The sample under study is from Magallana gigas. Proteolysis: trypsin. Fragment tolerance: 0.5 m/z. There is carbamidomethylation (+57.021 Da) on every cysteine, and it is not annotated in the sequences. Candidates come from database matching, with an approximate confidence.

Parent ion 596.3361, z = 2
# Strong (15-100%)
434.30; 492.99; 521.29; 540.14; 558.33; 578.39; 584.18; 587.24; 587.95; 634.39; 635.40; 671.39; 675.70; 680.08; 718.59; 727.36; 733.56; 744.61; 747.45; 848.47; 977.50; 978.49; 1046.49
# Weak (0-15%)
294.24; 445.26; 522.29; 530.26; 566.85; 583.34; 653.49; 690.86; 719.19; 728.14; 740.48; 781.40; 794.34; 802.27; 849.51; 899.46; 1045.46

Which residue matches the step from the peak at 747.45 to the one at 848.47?
A gap of 101.02 fits threonine (T), residue mass 101.05.

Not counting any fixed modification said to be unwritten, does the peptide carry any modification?
Negative.

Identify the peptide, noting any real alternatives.
ITETLLSGMVK, 99%

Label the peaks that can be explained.
p-H2O++ = 587.24, y6 = 634.39, y9 = 977.50, y5 = 521.29, b5 = 558.33, y8 = 848.47, y4 = 434.30, b6 = 671.39, y9 M+1 = 978.49, y6 M+1 = 635.40, y7 = 747.45, b6-H2O = 653.49, y5 M+1 = 522.29, b10 = 1045.46, b7-H2O = 740.48, b4 = 445.26, y8 M+1 = 849.51

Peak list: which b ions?
b4, b5, b6 and b10.

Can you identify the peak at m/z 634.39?
The peak at m/z 634.39 is the ion y6, which here means the last 6 residues (LSGMVK), charge 1+.

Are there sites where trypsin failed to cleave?
It has none.